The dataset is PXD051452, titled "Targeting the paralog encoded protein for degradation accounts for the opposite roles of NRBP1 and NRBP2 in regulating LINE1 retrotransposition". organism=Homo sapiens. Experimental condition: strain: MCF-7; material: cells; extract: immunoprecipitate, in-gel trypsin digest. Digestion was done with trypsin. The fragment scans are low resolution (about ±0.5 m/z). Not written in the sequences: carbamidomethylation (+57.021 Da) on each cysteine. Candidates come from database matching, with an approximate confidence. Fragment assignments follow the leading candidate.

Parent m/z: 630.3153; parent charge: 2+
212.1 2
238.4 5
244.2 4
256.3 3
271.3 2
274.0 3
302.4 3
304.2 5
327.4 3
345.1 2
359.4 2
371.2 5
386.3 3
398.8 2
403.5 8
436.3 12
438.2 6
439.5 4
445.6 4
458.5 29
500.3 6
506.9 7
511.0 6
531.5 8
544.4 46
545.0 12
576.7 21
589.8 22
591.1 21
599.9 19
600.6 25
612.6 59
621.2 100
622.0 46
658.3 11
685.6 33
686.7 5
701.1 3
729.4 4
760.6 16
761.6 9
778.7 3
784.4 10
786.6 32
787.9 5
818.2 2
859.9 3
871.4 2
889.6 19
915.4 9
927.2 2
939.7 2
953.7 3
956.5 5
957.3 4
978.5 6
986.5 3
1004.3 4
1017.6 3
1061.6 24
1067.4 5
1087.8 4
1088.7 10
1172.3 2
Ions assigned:
ion	m/z
y2	304.2
y3	403.5
y7	760.6
y8	889.6
y10	1061.6
b3	256.3
b4	371.2
b5	500.3
b7	658.3
b8	729.4
b10	956.5
y3-NH3	386.3
y8-H2O++	436.3
y9-H2O	986.5
b3-H2O	238.4
parent-H2O++	621.2
y7 M+1	761.6
Proposed sequence: [Delta:H(2)C(2)]-ATGDETGAKVER
Confidence: favoured
Precursor neutral mass: 1258.616 Da